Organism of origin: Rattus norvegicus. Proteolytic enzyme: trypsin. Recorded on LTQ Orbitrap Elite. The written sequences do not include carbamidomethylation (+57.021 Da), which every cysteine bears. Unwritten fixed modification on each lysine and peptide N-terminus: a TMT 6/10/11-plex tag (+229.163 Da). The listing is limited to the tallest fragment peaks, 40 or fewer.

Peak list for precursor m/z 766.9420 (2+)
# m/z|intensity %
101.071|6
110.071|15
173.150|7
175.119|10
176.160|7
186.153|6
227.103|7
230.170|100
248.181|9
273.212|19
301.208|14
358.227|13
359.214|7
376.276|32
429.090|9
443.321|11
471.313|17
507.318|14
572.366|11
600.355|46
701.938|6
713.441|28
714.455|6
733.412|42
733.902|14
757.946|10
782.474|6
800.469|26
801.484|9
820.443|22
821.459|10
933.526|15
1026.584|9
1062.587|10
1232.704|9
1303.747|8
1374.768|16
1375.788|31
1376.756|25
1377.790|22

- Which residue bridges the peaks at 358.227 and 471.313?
  The two peaks differ by 113.086; this matches leucine or isoleucine (L/I), residue mass 113.084.

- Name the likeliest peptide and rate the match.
  AGLELSPEMK (99%)

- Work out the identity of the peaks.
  {"int. PE": 227.10, "cleaved tag": 230.17, "a1": 273.21, "b1": 301.21, "b2": 358.23, "y1": 376.28, "a3": 443.32, "b3": 471.31, "y2": 507.32, "b4": 600.36, "b5": 713.44, "y4": 733.41, "parent-H2O++": 757.95, "b6": 800.47, "y5": 820.44, "y6": 933.53}